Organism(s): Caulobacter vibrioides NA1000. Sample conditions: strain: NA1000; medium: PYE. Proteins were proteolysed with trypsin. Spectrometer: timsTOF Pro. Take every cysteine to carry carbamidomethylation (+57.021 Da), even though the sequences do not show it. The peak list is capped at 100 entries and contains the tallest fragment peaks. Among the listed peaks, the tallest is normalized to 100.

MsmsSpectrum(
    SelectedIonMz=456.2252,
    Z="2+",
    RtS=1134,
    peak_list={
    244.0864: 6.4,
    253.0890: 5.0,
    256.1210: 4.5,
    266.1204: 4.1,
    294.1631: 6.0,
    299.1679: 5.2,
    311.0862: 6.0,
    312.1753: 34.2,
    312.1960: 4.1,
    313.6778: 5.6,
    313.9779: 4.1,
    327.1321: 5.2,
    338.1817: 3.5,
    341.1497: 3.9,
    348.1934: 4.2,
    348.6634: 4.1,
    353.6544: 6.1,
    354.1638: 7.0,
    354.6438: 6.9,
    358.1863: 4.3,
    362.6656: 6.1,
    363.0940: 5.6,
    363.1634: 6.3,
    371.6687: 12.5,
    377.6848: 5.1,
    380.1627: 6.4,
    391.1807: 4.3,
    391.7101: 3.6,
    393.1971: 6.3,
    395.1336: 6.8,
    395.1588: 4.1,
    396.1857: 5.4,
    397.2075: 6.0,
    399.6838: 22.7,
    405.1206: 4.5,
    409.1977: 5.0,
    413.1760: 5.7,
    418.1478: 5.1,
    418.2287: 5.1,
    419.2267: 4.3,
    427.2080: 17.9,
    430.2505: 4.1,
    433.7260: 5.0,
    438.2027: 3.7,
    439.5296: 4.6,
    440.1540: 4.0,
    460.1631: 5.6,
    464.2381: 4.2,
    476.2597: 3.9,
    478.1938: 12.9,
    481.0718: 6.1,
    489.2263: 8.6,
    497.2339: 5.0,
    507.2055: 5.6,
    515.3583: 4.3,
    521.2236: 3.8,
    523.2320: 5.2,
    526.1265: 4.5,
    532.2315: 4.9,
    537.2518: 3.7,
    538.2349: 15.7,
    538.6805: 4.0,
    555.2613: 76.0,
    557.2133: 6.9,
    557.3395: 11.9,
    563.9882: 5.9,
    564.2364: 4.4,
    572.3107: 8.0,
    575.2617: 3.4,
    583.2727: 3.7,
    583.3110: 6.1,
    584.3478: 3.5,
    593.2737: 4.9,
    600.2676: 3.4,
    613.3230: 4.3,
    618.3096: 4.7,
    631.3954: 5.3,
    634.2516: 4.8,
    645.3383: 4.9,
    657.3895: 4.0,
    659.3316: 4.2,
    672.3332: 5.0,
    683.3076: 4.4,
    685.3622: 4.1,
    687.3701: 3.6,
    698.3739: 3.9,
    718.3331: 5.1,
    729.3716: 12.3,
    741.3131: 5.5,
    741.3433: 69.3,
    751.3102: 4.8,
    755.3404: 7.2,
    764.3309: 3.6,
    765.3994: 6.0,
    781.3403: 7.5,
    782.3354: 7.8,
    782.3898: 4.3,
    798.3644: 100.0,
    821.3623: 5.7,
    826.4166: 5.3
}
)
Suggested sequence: LGWQDHR
Reliability: secure
Runners-up: -
Modifications: none
Chemical formula: C40H58N14O11
Calculated monoisotopic mass: 910.4409 Da
Error: -5.6 ppm
Matched intensity: 43%
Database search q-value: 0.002
Source protein: TonB-dependent receptor (CCNA_03023, A0A0H3CAJ6)
Protein's organism: Caulobacter vibrioides
Observed mass: 910.436 Da
Peptide ends: one end was not made by the enzyme
Residues the ladder does not order: H6-R7
Ion assignments: 312.1753 -> y2; 427.2080 -> y3; 555.2613 -> y4; 741.3433 -> y5; 798.3644 -> y6; 399.6838 -> y6^2; 600.2676 -> b5; 409.1977 -> y3-H2O; 537.2518 -> y4-H2O; 538.2349 -> y4-NH3; 362.6656 -> y5-NH3^2; 781.3403 -> y6-NH3